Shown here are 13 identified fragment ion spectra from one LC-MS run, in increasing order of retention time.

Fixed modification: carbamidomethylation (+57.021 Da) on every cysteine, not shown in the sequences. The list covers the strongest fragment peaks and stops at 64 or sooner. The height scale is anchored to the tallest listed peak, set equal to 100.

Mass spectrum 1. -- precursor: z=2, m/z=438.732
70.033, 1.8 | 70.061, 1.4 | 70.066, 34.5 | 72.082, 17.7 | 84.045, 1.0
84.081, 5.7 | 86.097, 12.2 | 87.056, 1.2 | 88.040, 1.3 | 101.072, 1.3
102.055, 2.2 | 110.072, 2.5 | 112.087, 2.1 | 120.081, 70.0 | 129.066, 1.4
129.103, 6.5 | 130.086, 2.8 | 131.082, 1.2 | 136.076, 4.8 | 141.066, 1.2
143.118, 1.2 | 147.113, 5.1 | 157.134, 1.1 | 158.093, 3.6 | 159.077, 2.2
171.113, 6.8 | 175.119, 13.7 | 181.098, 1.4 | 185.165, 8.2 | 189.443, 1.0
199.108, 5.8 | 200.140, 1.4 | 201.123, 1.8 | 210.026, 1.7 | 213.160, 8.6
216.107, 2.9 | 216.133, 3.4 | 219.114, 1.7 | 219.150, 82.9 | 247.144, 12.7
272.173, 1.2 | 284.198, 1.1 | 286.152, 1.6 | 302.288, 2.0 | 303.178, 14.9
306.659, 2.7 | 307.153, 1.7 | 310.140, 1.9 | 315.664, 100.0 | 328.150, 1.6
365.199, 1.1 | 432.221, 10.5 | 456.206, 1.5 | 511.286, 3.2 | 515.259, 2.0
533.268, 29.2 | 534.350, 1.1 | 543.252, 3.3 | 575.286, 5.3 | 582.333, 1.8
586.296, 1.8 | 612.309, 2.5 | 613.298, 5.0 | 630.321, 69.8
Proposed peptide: FVPTEQR (0.99)
Modified residues: none
Backbone bonds with an ion: 6 of 6
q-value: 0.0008
Observed mass: 875.449 Da
Fragment assignments: 175.119 y1 +R, 303.178 y2 +Q, 432.221 y3 +E, 533.268 y4 +T, 630.321 y5 +P, 315.664 y5^2, 365.199 y6^2 +V, 247.144 b2 +FV, 158.093 y1-NH3, 286.152 y2-NH3, 515.259 y4-H2O, 612.309 y5-H2O, 613.298 y5-NH3, 306.659 y5-H2O^2, 307.153 y5-NH3^2, 219.150 a2, 171.113 internal-PT-CO, 181.098 internal-PT-H2O, 199.108 internal-PT, 310.140 internal-PTE-H2O, 328.150 internal-PTE, 456.206 internal-PTEQ, 70.066 imm(P), 72.082 imm(V), 84.045 imm(E-H2O), 101.072 imm(Q), 102.055 imm(E), 112.087 imm(R-NH3), 120.081 imm(F)

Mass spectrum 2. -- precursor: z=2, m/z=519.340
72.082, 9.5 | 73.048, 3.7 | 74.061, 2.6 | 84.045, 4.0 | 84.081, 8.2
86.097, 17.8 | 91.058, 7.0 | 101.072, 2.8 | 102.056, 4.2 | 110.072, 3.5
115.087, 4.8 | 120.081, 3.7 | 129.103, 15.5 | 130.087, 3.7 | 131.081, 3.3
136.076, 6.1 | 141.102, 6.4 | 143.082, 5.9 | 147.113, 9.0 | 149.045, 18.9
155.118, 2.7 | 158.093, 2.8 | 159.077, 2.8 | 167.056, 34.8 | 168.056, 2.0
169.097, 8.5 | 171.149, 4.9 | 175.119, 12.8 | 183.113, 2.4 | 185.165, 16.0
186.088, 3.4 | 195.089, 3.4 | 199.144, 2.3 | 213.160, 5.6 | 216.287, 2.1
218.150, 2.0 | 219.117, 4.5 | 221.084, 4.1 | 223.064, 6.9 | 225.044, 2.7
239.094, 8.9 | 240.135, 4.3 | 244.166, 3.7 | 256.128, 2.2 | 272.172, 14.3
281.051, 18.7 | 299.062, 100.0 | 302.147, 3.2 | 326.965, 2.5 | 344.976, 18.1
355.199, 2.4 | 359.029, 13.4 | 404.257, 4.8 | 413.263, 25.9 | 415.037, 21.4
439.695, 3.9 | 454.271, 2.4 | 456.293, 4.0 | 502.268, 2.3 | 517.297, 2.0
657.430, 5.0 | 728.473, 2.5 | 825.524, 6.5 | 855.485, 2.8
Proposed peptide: VIPASVVKPK (0.99)
Modified residues: none
Backbone bonds with an ion: 5 of 9
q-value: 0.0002
Observed mass: 1036.665 Da
Fragment assignments: 147.113 y1 +K, 244.166 y2 +P, 657.430 y6, 728.473 y7 +A, 825.524 y8 +P, 413.263 y8^2, 213.160 b2 +VI, 129.103 y1-H2O, 130.087 y1-NH3, 404.257 y8-H2O^2, 185.165 a2, 256.128 internal-PAS, 355.199 internal-PASV, 72.082 imm(V), 84.081 imm(K-NH3), 86.097 imm(L/I)

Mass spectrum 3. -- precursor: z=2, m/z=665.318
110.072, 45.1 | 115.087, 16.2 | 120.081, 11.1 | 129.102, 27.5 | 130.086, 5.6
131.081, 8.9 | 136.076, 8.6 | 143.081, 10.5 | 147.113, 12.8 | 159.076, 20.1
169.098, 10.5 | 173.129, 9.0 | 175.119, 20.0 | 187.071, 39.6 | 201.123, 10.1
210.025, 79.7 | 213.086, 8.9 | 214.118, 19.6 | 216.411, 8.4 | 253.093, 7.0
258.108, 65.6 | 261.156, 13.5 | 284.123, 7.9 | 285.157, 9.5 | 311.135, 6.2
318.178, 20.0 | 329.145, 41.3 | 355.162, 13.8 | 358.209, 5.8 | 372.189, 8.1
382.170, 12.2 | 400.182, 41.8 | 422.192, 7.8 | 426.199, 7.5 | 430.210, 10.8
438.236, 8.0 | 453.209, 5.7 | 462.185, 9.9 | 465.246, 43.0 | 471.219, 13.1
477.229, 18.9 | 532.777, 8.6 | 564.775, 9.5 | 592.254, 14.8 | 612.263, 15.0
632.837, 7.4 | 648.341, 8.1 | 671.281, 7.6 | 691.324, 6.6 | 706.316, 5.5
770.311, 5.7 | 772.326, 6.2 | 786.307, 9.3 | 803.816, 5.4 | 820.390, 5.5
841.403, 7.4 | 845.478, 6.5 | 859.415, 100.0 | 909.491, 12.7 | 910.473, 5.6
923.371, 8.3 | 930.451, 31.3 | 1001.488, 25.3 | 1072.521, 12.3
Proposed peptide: DAAAAAPAVDGGDTK (0.99)
Modified residues: none
Backbone bonds with an ion: 9 of 14
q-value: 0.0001
Observed mass: 1328.621 Da
Fragment assignments: 147.113 y1 +K, 477.229 y5, 592.254 y6 +D, 691.324 y7 +V, 859.415 y9 +PA, 430.210 y9^2, 930.451 y10 +A, 1001.488 y11 +A, 1072.521 y12 +A, 187.071 b2 +DA, 258.108 b3 +A, 329.145 b4 +A, 400.182 b5 +A, 471.219 b6 +A, 129.102 y1-H2O, 130.086 y1-NH3, 841.403 y9-H2O, 311.135 b4-H2O, 382.170 b5-H2O, 453.209 b6-H2O, 159.076 a2, 372.189 a5, 115.087 internal-AA-CO, 143.081 internal-AA, 169.098 internal-AP, 214.118 internal-AAA, 285.157 internal-AAAA

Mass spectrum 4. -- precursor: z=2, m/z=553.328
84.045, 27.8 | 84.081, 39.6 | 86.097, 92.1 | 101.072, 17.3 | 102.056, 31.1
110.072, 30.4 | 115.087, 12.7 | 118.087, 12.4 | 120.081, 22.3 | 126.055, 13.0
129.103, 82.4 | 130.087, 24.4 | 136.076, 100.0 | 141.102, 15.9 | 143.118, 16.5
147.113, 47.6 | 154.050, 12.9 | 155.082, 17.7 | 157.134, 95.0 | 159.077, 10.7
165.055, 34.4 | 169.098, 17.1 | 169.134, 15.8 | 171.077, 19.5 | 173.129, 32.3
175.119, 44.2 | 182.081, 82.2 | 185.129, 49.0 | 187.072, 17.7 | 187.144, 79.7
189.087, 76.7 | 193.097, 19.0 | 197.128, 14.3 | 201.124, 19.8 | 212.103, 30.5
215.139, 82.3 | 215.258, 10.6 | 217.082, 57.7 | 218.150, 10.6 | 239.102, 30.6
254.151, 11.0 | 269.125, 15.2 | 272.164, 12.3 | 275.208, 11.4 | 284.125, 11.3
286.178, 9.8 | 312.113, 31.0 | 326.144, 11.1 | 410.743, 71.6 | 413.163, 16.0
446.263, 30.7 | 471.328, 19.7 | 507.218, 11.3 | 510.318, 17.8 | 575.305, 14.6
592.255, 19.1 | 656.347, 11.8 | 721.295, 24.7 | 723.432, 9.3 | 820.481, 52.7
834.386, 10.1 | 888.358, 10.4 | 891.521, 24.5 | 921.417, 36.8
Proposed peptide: TLAPNVHVVR (0.99)
Modified residues: none
Backbone bonds with an ion: 5 of 9
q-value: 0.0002
Observed mass: 1104.641 Da
Fragment assignments: 175.119 y1 +R, 510.318 y4 +HVV, 723.432 y6 +NV, 820.481 y7 +P, 410.743 y7^2, 891.521 y8 +A, 446.263 y8^2, 215.139 b2 +TL, 286.178 b3 +A, 197.128 b2-H2O, 187.144 a2, 86.097 imm(L/I), 110.072 imm(H)

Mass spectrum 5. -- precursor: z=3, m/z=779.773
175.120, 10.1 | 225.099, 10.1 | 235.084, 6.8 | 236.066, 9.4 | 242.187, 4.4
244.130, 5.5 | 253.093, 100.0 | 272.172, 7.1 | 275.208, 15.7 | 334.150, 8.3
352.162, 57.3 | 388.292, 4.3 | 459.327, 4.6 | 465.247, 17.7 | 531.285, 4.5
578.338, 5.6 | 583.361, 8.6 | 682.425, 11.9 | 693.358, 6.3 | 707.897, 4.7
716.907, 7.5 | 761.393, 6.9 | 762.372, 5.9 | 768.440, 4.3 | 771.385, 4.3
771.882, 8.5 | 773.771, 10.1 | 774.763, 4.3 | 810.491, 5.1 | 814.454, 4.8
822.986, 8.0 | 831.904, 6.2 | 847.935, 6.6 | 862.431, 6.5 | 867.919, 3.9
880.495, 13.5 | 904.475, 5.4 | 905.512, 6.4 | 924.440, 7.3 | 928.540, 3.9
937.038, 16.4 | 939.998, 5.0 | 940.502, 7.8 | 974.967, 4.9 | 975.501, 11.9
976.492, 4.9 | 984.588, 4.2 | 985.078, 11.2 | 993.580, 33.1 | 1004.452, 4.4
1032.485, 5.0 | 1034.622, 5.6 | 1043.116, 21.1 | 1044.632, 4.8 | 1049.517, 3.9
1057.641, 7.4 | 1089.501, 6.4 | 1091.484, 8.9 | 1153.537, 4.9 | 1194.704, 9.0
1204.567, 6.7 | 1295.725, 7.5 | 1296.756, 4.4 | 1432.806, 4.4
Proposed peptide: DHVLIDLVHTHTNAQLAAIKK (0.99)
Modified residues: none
Backbone bonds with an ion: 13 of 20
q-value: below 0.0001
Observed mass: 2336.297 Da
Fragment assignments: 275.208 y2 +KK, 388.292 y3 +I, 459.327 y4 +A, 1057.641 y10, 1194.704 y11 +H, 1432.806 y13 +HT, 716.907 y13^2, 822.986 y15^2 +LV, 880.495 y16^2 +D, 937.038 y17^2 +I, 993.580 y18^2 +L, 1043.116 y19^2 +V, 253.093 b2 +DH, 352.162 b3 +V, 465.247 b4 +L, 693.358 b6 +ID, 905.512 b8 +LV, 847.935 b15^2, 904.475 b16^2 +L, 939.998 b17^2 +A, 707.897 y13-H2O^2, 235.084 b2-H2O, 334.150 b3-H2O, 225.099 a2, 773.771 precursor-H2O^3, 242.187 internal-IK, 940.502 b17^2 M+1

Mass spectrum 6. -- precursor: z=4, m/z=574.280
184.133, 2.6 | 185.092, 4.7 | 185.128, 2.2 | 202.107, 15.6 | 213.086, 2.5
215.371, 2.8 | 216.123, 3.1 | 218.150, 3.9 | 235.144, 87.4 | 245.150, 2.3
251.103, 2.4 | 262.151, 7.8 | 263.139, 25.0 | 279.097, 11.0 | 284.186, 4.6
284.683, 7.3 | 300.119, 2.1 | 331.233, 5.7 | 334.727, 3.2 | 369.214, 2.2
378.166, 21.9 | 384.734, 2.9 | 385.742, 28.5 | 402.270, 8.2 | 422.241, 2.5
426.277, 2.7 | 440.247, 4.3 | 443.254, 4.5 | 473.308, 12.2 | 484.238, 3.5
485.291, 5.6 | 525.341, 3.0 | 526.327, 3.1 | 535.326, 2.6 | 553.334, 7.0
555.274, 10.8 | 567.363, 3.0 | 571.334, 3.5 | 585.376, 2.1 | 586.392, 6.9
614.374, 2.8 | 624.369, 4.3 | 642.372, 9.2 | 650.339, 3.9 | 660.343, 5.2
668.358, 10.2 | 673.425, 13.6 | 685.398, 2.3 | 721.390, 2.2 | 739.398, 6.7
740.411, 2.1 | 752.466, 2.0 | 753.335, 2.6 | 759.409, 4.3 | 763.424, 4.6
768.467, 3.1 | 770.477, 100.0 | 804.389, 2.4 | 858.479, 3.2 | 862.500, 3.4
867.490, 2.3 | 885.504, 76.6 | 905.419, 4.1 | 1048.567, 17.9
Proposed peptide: GRPLFAFSSMSAHTGDLAADSR (0.90)
Modified residues: none
Backbone bonds with an ion: 5 of 21
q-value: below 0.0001
Observed mass: 2293.091 Da
Fragment assignments: 262.151 y2 +SR, 804.389 y8, 753.335 y15^2, 571.334 b5, 642.372 b6 +A, 614.374 a6

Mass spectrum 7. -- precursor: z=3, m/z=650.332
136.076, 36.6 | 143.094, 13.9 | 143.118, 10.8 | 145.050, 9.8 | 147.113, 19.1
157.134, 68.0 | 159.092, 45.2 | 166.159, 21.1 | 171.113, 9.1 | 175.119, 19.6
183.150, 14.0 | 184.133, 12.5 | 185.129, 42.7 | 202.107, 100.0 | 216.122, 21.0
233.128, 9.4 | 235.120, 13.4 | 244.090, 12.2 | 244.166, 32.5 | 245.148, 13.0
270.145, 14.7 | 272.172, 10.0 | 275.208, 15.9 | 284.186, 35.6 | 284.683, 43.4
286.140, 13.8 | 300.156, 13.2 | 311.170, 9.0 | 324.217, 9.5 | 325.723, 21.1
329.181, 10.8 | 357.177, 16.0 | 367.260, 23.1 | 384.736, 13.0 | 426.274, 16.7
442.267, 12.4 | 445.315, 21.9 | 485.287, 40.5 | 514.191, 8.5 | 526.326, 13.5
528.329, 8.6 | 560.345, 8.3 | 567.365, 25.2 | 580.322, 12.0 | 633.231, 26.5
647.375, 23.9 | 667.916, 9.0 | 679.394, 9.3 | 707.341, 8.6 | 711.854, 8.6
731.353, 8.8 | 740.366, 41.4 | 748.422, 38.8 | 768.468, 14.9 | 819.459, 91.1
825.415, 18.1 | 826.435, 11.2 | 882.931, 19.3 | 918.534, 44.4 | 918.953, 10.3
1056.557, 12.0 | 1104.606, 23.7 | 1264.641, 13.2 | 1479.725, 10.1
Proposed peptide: LADGLGGTCWVATSDGLKK (0.99)
Modified residues: only the fixed ones
Backbone bonds with an ion: 15 of 18
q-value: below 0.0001
Observed mass: 1947.974 Da
Fragment assignments: 147.113 y1 +K, 275.208 y2 +K, 445.315 y4 +GL, 560.345 y5 +D, 647.375 y6 +S, 748.422 y7 +T, 819.459 y8 +A, 918.534 y9 +V, 1104.606 y10 +W, 1264.641 y11 +C, 711.854 y13^2 +GT, 1479.725 y14 +G, 740.366 y14^2, 825.415 y16^2 +GL, 882.931 y17^2 +D, 185.129 b2 +LA, 300.156 b3 +D, 357.177 b4 +G, 731.353 y14-H2O^2, 157.134 a2, 329.181 a4, 143.118 internal-GL-CO, 171.113 internal-GL, 286.140 internal-DGL, 159.092 imm(W)

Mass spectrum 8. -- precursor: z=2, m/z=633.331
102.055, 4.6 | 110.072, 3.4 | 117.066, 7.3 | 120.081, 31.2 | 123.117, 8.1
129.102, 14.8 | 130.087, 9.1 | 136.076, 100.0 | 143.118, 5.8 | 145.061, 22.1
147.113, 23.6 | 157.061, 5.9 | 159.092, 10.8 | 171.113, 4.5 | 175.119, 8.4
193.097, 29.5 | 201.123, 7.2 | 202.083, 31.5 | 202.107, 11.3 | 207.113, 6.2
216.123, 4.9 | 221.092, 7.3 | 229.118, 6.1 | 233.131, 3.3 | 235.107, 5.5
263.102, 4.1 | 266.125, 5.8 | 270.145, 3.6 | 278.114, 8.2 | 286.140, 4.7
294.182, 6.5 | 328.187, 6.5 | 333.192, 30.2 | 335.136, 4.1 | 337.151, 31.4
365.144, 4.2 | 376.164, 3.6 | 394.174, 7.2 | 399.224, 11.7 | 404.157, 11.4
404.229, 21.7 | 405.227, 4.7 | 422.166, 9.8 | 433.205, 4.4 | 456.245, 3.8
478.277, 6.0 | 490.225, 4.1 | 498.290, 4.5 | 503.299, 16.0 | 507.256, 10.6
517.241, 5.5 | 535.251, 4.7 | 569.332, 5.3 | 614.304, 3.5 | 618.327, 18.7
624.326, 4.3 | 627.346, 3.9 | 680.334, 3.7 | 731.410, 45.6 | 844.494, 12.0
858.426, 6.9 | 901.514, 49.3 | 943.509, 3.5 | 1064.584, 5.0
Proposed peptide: SGGYGIIDVAWK (0.99)
Modified residues: none
Backbone bonds with an ion: 10 of 11
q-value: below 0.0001
Observed mass: 1264.647 Da
Fragment assignments: 147.113 y1 +K, 333.192 y2 +W, 404.229 y3 +A, 503.299 y4 +V, 618.327 y5 +D, 731.410 y6 +I, 844.494 y7 +I, 901.514 y8 +G, 1064.584 y9 +Y, 145.061 b2 +SG, 202.083 b3 +G, 365.144 b4 +Y, 422.166 b5 +G, 535.251 b6 +I, 129.102 y1-H2O, 130.087 y1-NH3, 404.157 b5-H2O, 517.241 b6-H2O, 117.066 a2, 337.151 a4, 394.174 a5, 507.256 a6, 624.326 precursor-H2O^2, 143.118 internal-GI-CO, 171.113 internal-GI, 193.097 internal-GY-CO, 201.123 internal-ID-CO, 221.092 internal-GY, 229.118 internal-ID, 278.114 internal-GGY, 286.140 internal-DVA, 328.187 internal-IDV, 335.136 internal-GGYG, 399.224 internal-GIID, 136.076 imm(Y), 159.092 imm(W)

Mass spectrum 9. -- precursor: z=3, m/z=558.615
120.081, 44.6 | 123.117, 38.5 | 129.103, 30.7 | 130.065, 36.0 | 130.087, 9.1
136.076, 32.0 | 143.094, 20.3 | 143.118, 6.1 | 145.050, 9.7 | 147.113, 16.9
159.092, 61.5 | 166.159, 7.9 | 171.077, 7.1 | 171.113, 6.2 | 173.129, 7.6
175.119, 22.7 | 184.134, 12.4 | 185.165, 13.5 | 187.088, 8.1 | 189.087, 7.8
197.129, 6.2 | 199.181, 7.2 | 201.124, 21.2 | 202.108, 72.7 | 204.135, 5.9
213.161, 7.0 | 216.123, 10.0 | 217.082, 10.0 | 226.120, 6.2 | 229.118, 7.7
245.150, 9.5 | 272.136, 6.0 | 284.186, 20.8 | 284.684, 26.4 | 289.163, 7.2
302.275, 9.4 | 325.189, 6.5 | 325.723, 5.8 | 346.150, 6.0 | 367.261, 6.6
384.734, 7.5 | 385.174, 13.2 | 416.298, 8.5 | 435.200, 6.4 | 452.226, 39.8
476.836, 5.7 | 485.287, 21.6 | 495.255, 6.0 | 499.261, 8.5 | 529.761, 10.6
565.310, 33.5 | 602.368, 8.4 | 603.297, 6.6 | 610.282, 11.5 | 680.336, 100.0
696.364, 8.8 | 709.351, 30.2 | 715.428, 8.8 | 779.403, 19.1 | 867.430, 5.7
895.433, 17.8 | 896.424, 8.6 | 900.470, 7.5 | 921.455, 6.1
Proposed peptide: VPGAPTADWVDIYNR (0.99)
Modified residues: none
Backbone bonds with an ion: 9 of 14
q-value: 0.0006
Observed mass: 1672.823 Da
Fragment assignments: 175.119 y1 +R, 289.163 y2 +N, 452.226 y3 +Y, 565.310 y4 +I, 680.336 y5 +D, 779.403 y6 +V, 197.129 b2 +VP, 325.189 b4 +GA, 709.351 b8, 895.433 b9 +W, 272.136 y2-NH3, 435.200 y3-NH3, 226.120 internal-PGA, 385.174 internal-PTAD, 495.255 internal-PGAPTA, 136.076 imm(Y), 159.092 imm(W)

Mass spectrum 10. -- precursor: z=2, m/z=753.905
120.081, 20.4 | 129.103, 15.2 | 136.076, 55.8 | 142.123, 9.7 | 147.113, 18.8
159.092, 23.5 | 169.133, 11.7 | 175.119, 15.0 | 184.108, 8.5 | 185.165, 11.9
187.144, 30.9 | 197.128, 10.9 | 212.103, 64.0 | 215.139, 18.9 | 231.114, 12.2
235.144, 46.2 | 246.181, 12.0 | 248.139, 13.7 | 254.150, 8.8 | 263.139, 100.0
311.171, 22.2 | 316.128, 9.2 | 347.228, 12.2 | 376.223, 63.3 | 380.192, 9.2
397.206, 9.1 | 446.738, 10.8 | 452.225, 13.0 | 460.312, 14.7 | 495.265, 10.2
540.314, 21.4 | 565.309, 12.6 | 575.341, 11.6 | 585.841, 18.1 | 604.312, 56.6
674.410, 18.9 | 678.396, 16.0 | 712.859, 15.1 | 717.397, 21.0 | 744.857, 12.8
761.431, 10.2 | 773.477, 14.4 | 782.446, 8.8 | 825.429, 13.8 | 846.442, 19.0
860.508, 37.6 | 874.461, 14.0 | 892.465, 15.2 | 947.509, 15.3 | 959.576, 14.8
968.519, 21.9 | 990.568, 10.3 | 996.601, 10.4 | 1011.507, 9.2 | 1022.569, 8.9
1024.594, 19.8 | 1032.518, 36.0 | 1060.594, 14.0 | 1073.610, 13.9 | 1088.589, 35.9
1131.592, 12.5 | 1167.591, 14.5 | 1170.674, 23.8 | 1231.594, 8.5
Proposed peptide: VYLVWELPNM(+15.99)VK (0.99)
Modified residues: oxidation on M10
Backbone bonds with an ion: 8 of 11
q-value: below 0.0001
Observed mass: 1505.795 Da
Fragment assignments: 147.113 y1 +K, 246.181 y2 +V, 604.312 y5 +PNM(+15.99), 717.397 y6 +L, 846.442 y7 +E, 1032.518 y8 +W, 1131.592 y9 +V, 263.139 b2 +VY, 376.223 b3 +L, 129.103 y1-H2O, 540.314 y5-CH4SO, 782.446 y7-CH4SO, 968.519 y8-CH4SO, 235.144 a2, 136.076 imm(Y), 159.092 imm(W)
Another precursor seems to contribute: QFGYWM(+15.99)LINYR (2+), giving 175.119 y1, 452.225 y3, 565.309 y4, 678.396 y5, 825.429 y6, 1011.507 y7, 1231.594 y9

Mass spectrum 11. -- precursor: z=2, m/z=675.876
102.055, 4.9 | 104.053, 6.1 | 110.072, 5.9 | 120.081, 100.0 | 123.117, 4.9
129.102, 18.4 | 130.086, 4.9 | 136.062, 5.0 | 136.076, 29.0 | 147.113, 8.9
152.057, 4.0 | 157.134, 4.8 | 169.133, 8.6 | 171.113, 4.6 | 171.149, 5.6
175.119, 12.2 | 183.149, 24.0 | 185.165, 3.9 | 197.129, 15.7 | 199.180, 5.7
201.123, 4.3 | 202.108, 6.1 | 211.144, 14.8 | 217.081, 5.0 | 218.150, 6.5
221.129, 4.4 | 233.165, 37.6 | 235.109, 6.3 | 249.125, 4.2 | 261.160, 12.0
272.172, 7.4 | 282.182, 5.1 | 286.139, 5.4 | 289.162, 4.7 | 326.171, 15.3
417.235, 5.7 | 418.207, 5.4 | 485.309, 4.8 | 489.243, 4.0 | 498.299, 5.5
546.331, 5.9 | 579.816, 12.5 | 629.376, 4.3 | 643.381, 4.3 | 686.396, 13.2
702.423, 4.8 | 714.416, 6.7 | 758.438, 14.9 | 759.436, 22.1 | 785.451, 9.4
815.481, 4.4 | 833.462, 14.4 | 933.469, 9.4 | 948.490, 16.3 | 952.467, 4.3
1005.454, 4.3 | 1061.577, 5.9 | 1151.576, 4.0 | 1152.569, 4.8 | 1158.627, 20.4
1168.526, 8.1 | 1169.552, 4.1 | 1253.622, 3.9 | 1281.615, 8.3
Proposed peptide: (-17.03)-QLMPLAASAPAVAK (0.90)
Modified residues: cyclisation to pyroglutamate on the N-terminus
Backbone bonds with an ion: 7 of 13
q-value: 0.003
Observed mass: 1349.737 Da
Fragment assignments: 147.113 y1 +K, 218.150 y2 +A, 485.309 y5 +PAV, 643.381 y7 +SA, 714.416 y8 +A, 785.451 y9 +A, 498.299 y11^2 +PL, 129.102 y1-H2O, 130.086 y1-NH3, 201.123 y2-NH3, 197.129 a2, 104.053 imm(M)
Another precursor seems to contribute: IFTDFGDVRDVYLPLDFGTQKPR (4+), giving 175.119 y1, 261.160 b2, 272.172 y2, 629.376 y5, 686.396 y6, 833.462 y7, 948.490 y8, 1061.577 y9, 1158.627 y10

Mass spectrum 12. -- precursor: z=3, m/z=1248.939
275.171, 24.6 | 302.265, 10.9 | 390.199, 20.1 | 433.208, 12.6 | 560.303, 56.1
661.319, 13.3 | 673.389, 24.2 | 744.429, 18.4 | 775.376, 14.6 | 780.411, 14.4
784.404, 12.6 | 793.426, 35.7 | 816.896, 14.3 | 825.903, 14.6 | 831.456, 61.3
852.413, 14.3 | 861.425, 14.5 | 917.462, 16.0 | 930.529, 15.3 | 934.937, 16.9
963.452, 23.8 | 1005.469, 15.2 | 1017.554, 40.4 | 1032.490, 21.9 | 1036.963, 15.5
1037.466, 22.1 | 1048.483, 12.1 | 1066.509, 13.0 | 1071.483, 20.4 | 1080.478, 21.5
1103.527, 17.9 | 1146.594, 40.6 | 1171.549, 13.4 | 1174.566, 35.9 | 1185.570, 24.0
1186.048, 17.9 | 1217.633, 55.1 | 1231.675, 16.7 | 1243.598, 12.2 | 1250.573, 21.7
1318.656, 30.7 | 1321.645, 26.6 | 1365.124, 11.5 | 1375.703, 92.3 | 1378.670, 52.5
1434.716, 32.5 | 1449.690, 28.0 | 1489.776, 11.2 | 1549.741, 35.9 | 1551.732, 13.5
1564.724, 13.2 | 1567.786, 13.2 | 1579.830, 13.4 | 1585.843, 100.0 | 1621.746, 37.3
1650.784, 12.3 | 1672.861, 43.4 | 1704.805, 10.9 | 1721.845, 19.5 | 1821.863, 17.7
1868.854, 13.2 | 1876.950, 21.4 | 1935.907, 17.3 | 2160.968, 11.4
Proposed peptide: LGLMDHLHDAAFLDTAM(+15.99)GM(+15.99)SPLGTAESVSALGLDGAK (0.99)
Modified residues: oxidation on M17 and oxidation on M19
Backbone bonds with an ion: 26 of 36
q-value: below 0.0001
Observed mass: 3743.795 Da
Fragment assignments: 275.171 y3 +GAK, 390.199 y4 +D, 560.303 y6 +GL, 673.389 y7 +L, 744.429 y8 +A, 831.456 y9 +S, 930.529 y10 +V, 1017.554 y11 +S, 1146.594 y12 +E, 1217.633 y13 +A, 1375.703 y15 +GT, 1585.843 y17 +PL, 793.426 y17^2, 1672.861 y18 +S, 1876.950 y20 +GM(+15.99), 780.411 b7, 917.462 b8 +H, 1032.490 b9 +D, 1103.527 b10 +A, 1174.566 b11 +A, 1321.645 b12 +F, 661.319 b12^2, 1434.716 b13 +L, 1549.741 b14 +D, 775.376 b14^2, 1650.784 b15 +T, 825.903 b15^2, 1721.845 b16 +A, 861.425 b16^2, 1868.854 b17 +M(+15.99), 934.937 b17^2, 963.452 b18^2 +G, 1036.963 b19^2 +M(+15.99), 1080.478 b20^2 +S, 1621.746 b32^2, 816.896 b15-H2O^2, 852.413 b16-H2O^2, 1071.483 b20-H2O^2, 1037.466 b19^2 M+1

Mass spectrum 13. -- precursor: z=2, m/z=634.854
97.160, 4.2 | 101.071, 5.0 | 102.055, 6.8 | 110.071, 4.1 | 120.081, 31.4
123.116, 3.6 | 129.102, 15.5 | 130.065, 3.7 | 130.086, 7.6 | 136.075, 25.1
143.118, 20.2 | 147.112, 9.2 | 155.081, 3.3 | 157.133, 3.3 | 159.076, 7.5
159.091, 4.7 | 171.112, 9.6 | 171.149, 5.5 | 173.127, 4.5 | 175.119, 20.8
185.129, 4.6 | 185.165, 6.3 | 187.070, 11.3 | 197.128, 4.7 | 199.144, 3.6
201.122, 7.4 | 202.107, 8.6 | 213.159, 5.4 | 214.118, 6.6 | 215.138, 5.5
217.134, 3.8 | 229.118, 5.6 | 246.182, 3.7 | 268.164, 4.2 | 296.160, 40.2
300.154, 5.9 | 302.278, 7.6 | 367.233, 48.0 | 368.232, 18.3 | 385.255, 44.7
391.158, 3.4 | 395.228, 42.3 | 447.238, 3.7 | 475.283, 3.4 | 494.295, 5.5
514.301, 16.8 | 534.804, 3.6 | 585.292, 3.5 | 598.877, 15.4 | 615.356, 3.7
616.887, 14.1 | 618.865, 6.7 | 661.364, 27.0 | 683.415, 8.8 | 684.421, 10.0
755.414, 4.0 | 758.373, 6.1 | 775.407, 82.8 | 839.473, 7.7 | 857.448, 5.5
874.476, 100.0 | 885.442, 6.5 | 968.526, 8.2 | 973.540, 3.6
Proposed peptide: (-17.03)-QIAVVNFEPLR (0.99)
Modified residues: cyclisation to pyroglutamate on the N-terminus
Backbone bonds with an ion: 7 of 10
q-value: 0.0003
Observed mass: 1267.693 Da
Fragment assignments: 175.119 y1 +R, 385.255 y3 +PL, 514.301 y4 +E, 661.364 y5 +F, 775.407 y6 +N, 874.476 y7 +V, 973.540 y8 +V, 296.160 b3 +(-17.03)-QIA, 395.228 b4 +V, 494.295 b5 +V, 755.414 b7 +NF, 368.232 y3-NH3, 857.448 y7-NH3, 197.128 a2, 268.164 a3, 367.233 a4, 143.118 internal-AV-CO, 157.133 internal-IA-CO, 171.112 internal-AV, 171.149 internal-VV-CO, 185.129 internal-IA, 199.144 internal-VV, 214.118 internal-VN, 391.158 internal-NFE, 101.071 imm(Q), 102.055 imm(E), 120.081 imm(F)

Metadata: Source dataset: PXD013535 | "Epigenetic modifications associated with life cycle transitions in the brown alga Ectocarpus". In terms of species, the sample is from Ectocarpus siliculosus. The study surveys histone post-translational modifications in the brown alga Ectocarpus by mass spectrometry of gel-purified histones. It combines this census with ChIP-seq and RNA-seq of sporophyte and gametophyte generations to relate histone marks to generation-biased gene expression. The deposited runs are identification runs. Recorded for this sample: strain: Ec32; material: histones from isolated nuclei; extract: acid-extracted histones, SDS-PAGE gel band, protease digest. Peptides were produced with trypsin as the protease. Setup: Q Exactive HF-X, HCD.